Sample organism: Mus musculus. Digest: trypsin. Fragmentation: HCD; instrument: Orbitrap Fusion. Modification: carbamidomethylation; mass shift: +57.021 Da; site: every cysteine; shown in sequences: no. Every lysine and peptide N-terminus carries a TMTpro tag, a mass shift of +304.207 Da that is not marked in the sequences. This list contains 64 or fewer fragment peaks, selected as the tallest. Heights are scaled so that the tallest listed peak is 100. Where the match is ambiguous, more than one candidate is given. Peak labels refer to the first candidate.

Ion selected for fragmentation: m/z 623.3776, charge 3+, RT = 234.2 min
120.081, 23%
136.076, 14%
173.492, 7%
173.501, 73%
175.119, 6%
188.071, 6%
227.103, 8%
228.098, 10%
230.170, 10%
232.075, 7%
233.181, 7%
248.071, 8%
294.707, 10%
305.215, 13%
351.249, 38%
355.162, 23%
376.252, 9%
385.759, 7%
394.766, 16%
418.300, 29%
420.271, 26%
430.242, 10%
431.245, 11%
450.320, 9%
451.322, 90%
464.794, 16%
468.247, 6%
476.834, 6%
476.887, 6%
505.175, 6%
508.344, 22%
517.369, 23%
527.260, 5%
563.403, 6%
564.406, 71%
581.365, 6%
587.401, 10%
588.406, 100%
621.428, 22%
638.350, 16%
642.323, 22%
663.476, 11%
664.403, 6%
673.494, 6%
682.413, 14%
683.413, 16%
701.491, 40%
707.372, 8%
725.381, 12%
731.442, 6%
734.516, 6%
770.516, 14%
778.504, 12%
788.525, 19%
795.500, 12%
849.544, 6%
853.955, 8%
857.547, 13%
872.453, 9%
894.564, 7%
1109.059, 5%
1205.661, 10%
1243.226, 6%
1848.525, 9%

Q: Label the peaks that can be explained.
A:
mz,ion
451.322,y1 +K
564.406,y2 +L
663.476,y3 +V
778.504,y4 +D
849.544,y5 +A
418.300,b1 +I
517.369,b2 +V
588.406,b3 +A
701.491,b4 +I
788.525,b5 +S
1205.661,b9
770.516,b5-H2O
673.494,a4
305.215,intact tag

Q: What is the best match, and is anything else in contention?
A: IVAISCAADVLK, very strong, 99%
Another precursor seems to contribute: LYTLVLTDPDAPSR, 3+, precursor 622.35. Ions: y1 175.119, y4 430.242, b2 581.365, y6 642.323, b3 682.413, b4 795.500, b5 894.564